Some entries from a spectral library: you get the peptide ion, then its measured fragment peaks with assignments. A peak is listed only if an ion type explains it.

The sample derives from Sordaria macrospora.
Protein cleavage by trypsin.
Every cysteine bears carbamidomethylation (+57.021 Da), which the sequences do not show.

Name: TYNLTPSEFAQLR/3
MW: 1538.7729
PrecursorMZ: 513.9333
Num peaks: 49
120.081 74 Imm-F
136.076 17 Imm-Y
158.092 5 y1-NH3
167.082 12 int(PS-H2O)
175.119 19 y1
185.092 12 int(PS)
191.118 5 int(FA-CO)
199.072 5 int(SE-H2O)
200.140 14 int(NL-CO)
215.139 4 int(LT)
217.081 2 int(SE)
219.113 6 int(FA)
228.134 17 int(NL)
237.123 73 a2
265.118 20 b2
271.177 7 y2-NH3
278.114 10 int(YN)
288.203 16 y2
296.124 12 int(PSE-H2O)
311.171 8 int(NLT-H2O)
313.186 10 int(AQL)
314.135 9 int(PSE)
329.182 11 int(NLT)
347.171 6 int(FAQ)
379.161 32 b3
391.198 3 int(YNL)
399.234 8 y3-NH3
415.182 2 int(TPSE)
416.262 38 y3
435.186 3 int(SEFA)
461.204 3 int(PSEF)
464.252 7 a4
470.272 5 y4-NH3
474.249 6 y8^2
487.300 90 y4
492.246 13 b4
575.282 11 b5-H2O
576.267 7 b5-NH3
593.293 15 b5
617.335 3 y5-NH3
634.367 100 y5
745.398 11 y6-H2O
763.410 42 y6
832.434 9 y7-H2O
850.442 45 y7
888.404 4 b8-H2O
929.488 16 y8-H2O
947.494 51 y8
1048.541 5 y9
Posterior probability: 99%

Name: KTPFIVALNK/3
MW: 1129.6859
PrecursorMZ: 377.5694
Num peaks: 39
84.081 38 Imm-K-NH3
86.097 100 Imm-L/I
87.055 5 Imm-N
120.081 20 Imm-F
129.102 31 y1-H2O
130.086 4 y1-NH3
143.118 7 int(VA-CO)
147.113 10 y1
157.133 10 int(AL-CO)
171.113 12 int(VA)
185.129 9 int(AL)
185.166 1 int(IV-CO)
199.109 2 int(TP)
212.139 2 b2-H2O
213.159 1 int(IV)
228.135 5 int(LN)
230.150 4 b2
243.145 6 y2-H2O
244.129 17 y2-NH3
261.156 51 y2
272.677 2 y5^2
284.196 5 int(IVA)
299.171 6 int(ALN)
327.202 6 b3
346.177 16 int(TPF)
357.214 2 y3-NH3
358.212 36 int(PFI)
374.240 37 y3
398.239 3 int(VALN)
445.276 91 y4
456.260 24 b4-H2O
459.260 5 int(TPFI)
474.271 38 b4
544.345 54 y5
559.358 8 a5
569.346 22 b5-H2O
570.328 5 b5-NH3
587.354 25 b5
657.429 2 y6
Posterior probability: 99%

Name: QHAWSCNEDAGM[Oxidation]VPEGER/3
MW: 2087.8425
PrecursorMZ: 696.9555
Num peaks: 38
159.092 2 Imm-W
175.118 7 y1
187.071 1 int(DA)
205.064 5 int(GM[Oxidation])
226.083 2 int(NE-H2O)
244.093 2 int(NE)
248.070 1 int(SC)
248.115 2 b2-H2O
249.098 5 b2-NH3
266.126 2 b2
275.082 2 int(CN)
276.100 2 int(AGM[Oxidation])
320.136 4 b3-NH3
337.162 4 b3
361.183 10 y3
391.126 1 int(DAGM[Oxidation])
490.222 3 y4
506.217 4 b4-NH3
523.238 2 b4
570.256 5 y5-NH3
587.278 100 y5
592.270 1 b5-H2O
593.249 3 b5-NH3
686.349 21 y6
769.380 2 y7-CH4SO
826.409 9 y8-CH4SO
833.380 3 y7
890.408 19 y8
897.437 8 y9-CH4SO
961.428 2 y9
996.366 2 b8-NH3
1012.466 3 y10-CH4SO
1076.462 7 y10
1110.411 2 b9-H2O
1111.387 5 b9-NH3
1239.442 8 b11-NH3
1256.485 5 b11
1319.546 1 y12
Posterior probability: 99%

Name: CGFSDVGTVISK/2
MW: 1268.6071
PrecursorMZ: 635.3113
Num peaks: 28
120.081 67 Imm-F
129.102 8 y1-H2O
130.086 3 y1-NH3
147.112 9 y1
201.123 2 int(TV)
203.066 4 int(SD)
207.112 3 int(FS-CO)
216.134 3 y2-H2O
217.096 3 int(FS-H2O)
217.117 1 y2-NH3
234.144 38 y2
235.107 4 int(FS)
240.133 7 int(VGT-H2O)
258.144 5 int(VGT)
302.133 1 int(SDV)
332.121 1 int(FSD-H2O)
347.228 24 y3
350.134 2 int(FSD)
371.229 2 int(GTVI)
446.298 11 y4
547.347 7 y5
586.356 6 y6-H2O
604.366 100 y6
685.421 1 y7-H2O
703.434 42 y7
818.462 27 y8
887.484 5 y9-H2O
905.492 29 y9
Posterior probability: 99%

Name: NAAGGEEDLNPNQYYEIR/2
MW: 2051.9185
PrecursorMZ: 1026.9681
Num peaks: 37
158.092 5 a2
169.061 2 b2-NH3
175.119 6 y1
186.088 12 b2
187.072 2 int(GE)
239.113 1 b3-H2O
240.098 3 b3-NH3
244.093 2 int(GGE)
257.124 8 b3
288.202 10 y2
297.119 2 b4-NH3
314.146 1 b4
315.130 2 int(AGGE)
326.145 2 int(NPN)
340.159 2 int(PNQ)
354.141 2 b5-NH3
373.133 1 int(GGEE)
417.245 8 y3
455.190 2 int(QYY)
483.184 3 b6-NH3
500.210 2 b6
580.310 9 y4
612.221 1 b7-NH3
629.250 1 b7
743.373 10 y5
840.336 4 b9-NH3
857.362 3 b9
871.431 6 y6
954.381 3 b10-NH3
971.398 4 b10
985.467 5 y7
1065.503 6 y8-NH3
1082.527 100 y8
1196.569 37 y9
1309.649 13 y10
1424.681 6 y11
1536.694 3 y12-NH3
Posterior probability: 99%